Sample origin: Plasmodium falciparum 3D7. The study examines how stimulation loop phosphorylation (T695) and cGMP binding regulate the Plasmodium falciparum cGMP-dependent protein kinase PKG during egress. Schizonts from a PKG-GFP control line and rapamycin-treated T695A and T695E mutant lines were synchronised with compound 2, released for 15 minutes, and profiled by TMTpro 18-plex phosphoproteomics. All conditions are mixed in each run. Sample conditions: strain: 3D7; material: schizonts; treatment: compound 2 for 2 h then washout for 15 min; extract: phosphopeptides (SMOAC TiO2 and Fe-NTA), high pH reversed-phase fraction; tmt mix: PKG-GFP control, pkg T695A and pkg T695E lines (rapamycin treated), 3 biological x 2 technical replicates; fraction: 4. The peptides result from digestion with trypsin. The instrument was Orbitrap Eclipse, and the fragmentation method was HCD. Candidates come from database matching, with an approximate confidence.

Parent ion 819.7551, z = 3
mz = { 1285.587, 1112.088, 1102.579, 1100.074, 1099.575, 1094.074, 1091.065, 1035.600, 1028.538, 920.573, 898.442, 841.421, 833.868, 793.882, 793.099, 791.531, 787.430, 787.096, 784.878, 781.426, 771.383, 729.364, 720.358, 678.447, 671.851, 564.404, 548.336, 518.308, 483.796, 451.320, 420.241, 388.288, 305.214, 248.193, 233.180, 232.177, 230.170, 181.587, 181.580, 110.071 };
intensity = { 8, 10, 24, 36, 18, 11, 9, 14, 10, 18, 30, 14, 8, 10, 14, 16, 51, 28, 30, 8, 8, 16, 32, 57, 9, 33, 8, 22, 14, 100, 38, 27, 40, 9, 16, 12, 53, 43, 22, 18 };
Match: (tmtpro)-DK(tmtpro)NS(ph)C(cam)EDEINIK(tmtpro)
Confidence: 0.99
Mods: a TMTpro tag on the N-terminus, a TMTpro tag on K2, phosphorylation on S4, carbamidomethylation on C5 and a TMTpro tag on K12; Bond coverage: 8 of 11; Protein match: Basal complex transmembrane protein 2 (PF3D7_0704100, C0H4K4); Residues: 1502-1513; Neutral mass: 2456.243 Da
Labelled peaks:
451.320	y1
564.404	y2
678.447	y3
791.531	y4
920.573	y5
1035.600	y6
518.308	y6++
420.241	b1
483.796	b3++
833.868	b8++
720.358	b7-H3PO4++
784.878	b8-H3PO4++
841.421	b9-H3PO4++
898.442	b10-H3PO4++
787.096	precursor-H3PO4+++
305.214	intact tag
787.430	precursor-H3PO4+++ iso1